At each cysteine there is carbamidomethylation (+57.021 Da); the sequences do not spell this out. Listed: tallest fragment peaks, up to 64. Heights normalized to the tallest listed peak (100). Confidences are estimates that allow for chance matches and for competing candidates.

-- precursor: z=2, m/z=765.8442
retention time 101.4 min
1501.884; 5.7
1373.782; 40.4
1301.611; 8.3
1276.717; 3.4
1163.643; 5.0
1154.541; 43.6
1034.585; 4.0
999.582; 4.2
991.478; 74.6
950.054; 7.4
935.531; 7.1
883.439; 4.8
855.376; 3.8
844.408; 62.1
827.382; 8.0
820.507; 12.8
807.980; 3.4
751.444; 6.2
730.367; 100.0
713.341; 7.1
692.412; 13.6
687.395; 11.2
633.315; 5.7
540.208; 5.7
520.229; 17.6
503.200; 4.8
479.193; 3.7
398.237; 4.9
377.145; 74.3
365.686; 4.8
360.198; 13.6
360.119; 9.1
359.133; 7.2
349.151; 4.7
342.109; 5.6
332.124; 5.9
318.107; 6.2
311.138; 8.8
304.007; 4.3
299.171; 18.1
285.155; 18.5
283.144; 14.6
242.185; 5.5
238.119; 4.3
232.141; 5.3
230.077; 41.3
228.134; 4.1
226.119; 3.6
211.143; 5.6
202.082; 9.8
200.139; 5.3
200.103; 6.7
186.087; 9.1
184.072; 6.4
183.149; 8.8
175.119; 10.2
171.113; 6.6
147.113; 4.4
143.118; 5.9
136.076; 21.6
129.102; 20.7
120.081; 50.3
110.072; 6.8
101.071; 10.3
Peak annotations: 120.081 (F immonium), 136.076 (Y immonium), 175.119 (y1), 183.149 (internal-PI-CO), 186.087 (internal-GAG), 202.082 (a2), 211.143 (internal-PI), 230.077 (b2), 232.141 (y2), 283.144 (internal-FY-CO), 311.138 (internal-FY), 349.151 (a3), 359.133 (b3-H2O), 360.119 (b3-NH3), 360.198 (y4), 365.686 (y7 2+), 377.145 (b3), 503.200 (y5-NH3), 520.229 (y5), 540.208 (b4), 633.315 (y6), 713.341 (y7-NH3), 730.367 (y7), 827.382 (y8-NH3), 844.408 (y8), 991.478 (y9), 1154.541 (y10), 1301.611 (y11)
Sequence: NDFYFNPICGAGR
Probability: 99%
Theoretical neutral mass: 1529.6721 Da | Precursor mass error: +1.1 ppm | Bonds covered: 10 of 12 | Source protein: NADH dehydrogenase subunit G (nuoG, A0AAI8MLV2) | Species: Helicobacter cinaedi | Observed mass: 1529.674 Da | Order taken from the database: N1-D2, G10-A11
Probably co-isolated: VAQVGQVLKPIEVDKGFVTLR [z=3] - 171.113 (b2), 299.171 (b3), 398.237 (b4), 692.412 (y6), 820.507 (y7), 935.531 (y8), 1163.643 (y10), 1276.717 (y11), 1373.782 (y12)

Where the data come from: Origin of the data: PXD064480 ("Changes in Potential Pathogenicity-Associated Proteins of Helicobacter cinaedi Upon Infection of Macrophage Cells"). The origin of the sample is Helicobacter cinaedi CCUG 18818 = ATCC BAA-847. Conditions of this sample: strain: ATCC BAA-847. Protease: trypsin. Instrument for these spectra: Q Exactive HF.